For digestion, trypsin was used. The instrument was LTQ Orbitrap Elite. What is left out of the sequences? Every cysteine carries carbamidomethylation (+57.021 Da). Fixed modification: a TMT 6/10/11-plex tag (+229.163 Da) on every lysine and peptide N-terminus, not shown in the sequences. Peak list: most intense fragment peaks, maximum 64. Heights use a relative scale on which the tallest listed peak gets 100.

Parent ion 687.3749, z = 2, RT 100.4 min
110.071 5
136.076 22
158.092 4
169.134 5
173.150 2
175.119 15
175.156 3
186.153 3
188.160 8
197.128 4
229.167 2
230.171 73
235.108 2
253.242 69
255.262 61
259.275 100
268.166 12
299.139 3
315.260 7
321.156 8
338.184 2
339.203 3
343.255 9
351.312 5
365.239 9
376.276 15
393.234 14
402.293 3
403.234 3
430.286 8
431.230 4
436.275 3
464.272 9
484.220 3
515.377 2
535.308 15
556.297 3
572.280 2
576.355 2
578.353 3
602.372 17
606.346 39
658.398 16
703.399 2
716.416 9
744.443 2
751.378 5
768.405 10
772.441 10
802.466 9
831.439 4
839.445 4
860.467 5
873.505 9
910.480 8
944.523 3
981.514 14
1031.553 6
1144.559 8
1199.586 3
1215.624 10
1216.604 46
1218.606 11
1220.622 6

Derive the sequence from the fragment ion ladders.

The 2+ precursor ion, m/z 687.3749, has neutral mass 1372.735 Da.

y ions: C-terminus first, starting mass water plus a proton (19.018):
y1 175.119: +156.101 = R
y2 338.184: +163.065 = Y
y4 572.280: +234.096 = a mass that would fit A + Y, or F + S, or H + P
y6 768.405: +196.125 = a mass that would fit P + V
y7 839.445: +71.040 = A
y8 910.480: +71.035 = A
y9 981.514: +71.034 = A
How far from the last y ion to MH+? 392.23 = Y with the terminal +229.16

b fragments, read from the N-terminus, starting with one proton (1.007):
b1 393.234: +392.227 = Y with the terminal +229.16
b2 464.272: +71.038 = A
b3 535.308: +71.036 = A
b4 606.346: +71.038 = A
b5 703.399: +97.053 = P
b6 802.466: +99.067 = V
b7 873.505: +71.039 = A
Taking water and the last b ion from MH+ leaves 482.23 = a gap, left open

Given the precursor mass, the b ion at 873.505 and the y ion at 338.184 break bonds that are 163.06 apart: Y

We match the spectrum to YAAAPVAYYR, calculated mass 1372.734 Da.

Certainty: 99%
Ion assignments:
136.08 → imm(Y)
158.09 → y1-NH3
175.12 → y1
230.17 → whole tag
268.17 → int APV
321.16 → y2-NH3
338.18 → y2
339.20 → int AAPV
365.24 → a1
393.23 → b1
431.23 → int PVAY
436.28 → a2
464.27 → b2
484.22 → y3-NH3
535.31 → b3
572.28 → y4
578.35 → a4
606.35 → b4
703.40 → b5
751.38 → y6-NH3
768.41 → y6
802.47 → b6
839.45 → y7
873.51 → b7
910.48 → y8
981.51 → y9